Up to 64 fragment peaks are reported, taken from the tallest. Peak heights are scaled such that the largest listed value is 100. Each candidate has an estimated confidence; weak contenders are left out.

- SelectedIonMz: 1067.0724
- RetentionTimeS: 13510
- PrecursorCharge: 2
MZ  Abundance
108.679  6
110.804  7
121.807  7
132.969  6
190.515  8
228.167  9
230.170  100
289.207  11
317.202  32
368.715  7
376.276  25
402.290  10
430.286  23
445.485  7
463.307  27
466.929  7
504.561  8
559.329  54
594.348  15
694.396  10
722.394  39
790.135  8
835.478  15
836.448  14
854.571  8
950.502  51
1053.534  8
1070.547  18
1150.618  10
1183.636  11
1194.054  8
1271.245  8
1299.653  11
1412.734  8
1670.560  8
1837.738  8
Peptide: [TMT6plex]-SLEYLDLSFNQMSK[TMT6plex]
Conf.: near certain
Elemental formula: C90[13C]8H155N19[15N]2O29S | Calculated mass: 2132.1229 Da | Intensity explained: 76% | Bonds covered: 12 of 13 | Residues the ladder does not order: N10-Q11
Marked peaks: 376.276: y1, 463.307: y2, 594.348: y3, 836.448: y5, 1070.547: y7, 1183.636: y8, 317.202: b1, 430.286: b2, 559.329: b3, 722.394: b4, 835.478: b5, 950.502: b6, 1150.618: b8, 289.207: a1, 402.290: a2, 694.396: a4, 230.170: intact tag

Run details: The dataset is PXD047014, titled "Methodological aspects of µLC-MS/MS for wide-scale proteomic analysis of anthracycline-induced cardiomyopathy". This one is from Oryctolagus cuniculus. Recorded for this sample: strain: New Zealand White; material: left ventricular myocardium; tmt channels: daunorubicin-treated and saline control, 3 animals each. Digest: trypsin. The measurements used Q Exactive as the mass spectrometer and HCD for fragmentation.